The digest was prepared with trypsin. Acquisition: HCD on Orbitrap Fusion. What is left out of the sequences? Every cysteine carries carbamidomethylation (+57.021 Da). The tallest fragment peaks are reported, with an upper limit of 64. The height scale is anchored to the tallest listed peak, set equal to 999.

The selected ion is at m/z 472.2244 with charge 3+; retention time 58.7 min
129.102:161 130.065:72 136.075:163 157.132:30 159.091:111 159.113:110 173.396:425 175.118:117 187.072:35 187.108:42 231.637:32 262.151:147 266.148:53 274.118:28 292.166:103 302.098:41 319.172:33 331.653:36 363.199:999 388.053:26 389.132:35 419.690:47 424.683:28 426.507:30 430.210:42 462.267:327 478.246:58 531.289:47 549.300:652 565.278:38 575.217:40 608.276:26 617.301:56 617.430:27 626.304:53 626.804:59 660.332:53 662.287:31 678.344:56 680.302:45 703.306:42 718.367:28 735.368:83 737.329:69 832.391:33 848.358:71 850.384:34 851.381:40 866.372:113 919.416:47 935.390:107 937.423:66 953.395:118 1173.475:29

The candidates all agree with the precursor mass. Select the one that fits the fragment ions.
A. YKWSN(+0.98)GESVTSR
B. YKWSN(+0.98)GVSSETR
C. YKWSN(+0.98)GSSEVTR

YKWSN(+0.98)GESVTSR, choice A. Per candidate, the matched b and y ions number 18 for A, 11 for B and 11 for C.

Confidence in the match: 0.99
Explained peaks: y3 (363.20) | y5 (549.30) | y4 (462.27) | immonium Y (136.08) | y2 (262.15) | b8 (953.40) | y1 (175.12) | b7 (866.37) | immonium W (159.09) | int. SV-CO (159.11) | b8-H2O (935.39) | b2 (292.17) | y7 (735.37) | b7-H2O (848.36) | b6 (737.33) | y9 (937.42) | y11²⁺+i (626.80) | b3 (478.25) | y11-H2O²⁺ (617.30) | y6 (678.34) | y6-H2O (660.33) | y11²⁺ (626.30) | y5-H2O²⁺ (266.15) | y5-H2O (531.29) | y9-H2O (919.42) | b5 (680.30) | int. SV (187.11) | int. N(+0.98)GE (302.10) | b4 (565.28) | b5-H2O²⁺ (331.65) | int. GE (187.07) | int. SN(+0.98)GE (389.13) | y8 (850.38) | y8-H2O (832.39) | y4²⁺ (231.64) | b5-H2O (662.29) | int. WS (274.12) | b7-H2O²⁺ (424.68)